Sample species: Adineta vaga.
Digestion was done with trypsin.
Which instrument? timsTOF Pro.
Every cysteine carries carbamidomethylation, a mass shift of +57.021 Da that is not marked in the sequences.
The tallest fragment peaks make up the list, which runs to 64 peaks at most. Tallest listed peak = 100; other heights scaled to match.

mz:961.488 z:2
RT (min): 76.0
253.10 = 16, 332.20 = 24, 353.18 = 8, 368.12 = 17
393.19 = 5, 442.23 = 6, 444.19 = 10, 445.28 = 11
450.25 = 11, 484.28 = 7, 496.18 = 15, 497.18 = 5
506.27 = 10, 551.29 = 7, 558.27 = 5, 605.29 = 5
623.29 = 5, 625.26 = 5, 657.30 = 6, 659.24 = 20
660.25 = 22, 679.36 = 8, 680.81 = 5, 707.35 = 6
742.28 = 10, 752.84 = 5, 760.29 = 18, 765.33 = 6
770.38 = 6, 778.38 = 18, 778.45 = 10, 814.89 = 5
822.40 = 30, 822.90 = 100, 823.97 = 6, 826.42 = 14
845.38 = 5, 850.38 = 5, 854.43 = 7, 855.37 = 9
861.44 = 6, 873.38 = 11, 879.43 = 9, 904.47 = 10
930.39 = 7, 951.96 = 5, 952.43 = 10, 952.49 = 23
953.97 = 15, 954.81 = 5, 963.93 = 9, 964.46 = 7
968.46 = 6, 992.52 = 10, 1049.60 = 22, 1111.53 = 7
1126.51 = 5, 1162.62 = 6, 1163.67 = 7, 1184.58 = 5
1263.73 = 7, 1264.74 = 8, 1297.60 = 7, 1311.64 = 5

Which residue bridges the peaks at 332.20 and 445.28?
The difference is 113.08, which corresponds to leucine or isoleucine (L/I), residue mass 113.08.

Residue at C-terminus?
K = lysine.

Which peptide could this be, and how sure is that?
DHDQYTLGTLSFVIGQK
Match probability: 99%

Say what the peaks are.
ion	m/z
y3	332.20
y4	445.28
y7	778.45
y10	1049.60
y12	1263.73
b2	253.10
b3	368.12
b4	496.18
b5	659.24
b6	760.29
b7	873.38
b8	930.39
b6-H2O	742.28
b7-H2O	855.37
b10-H2O	1126.51
b12-H2O^2	680.81
b16-H2O^2	879.43
a7	845.38
prec-H2O^2	952.49
y12 13C	1264.74

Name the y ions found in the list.
y3, y4, y7, y10 and y12.

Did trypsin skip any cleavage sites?
Missed sites: 0.

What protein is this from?
AP-3 complex subunit beta (EDS130_LOCUS29738, A0A815CJ93, Adineta ricciae), residues 617 to 633; the same sequence is also encoded elsewhere (other genes: 11).

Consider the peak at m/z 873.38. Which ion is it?
m/z 873.38 is identified as b7, representing the first 7 residues (DHDQYTL), charge 1+.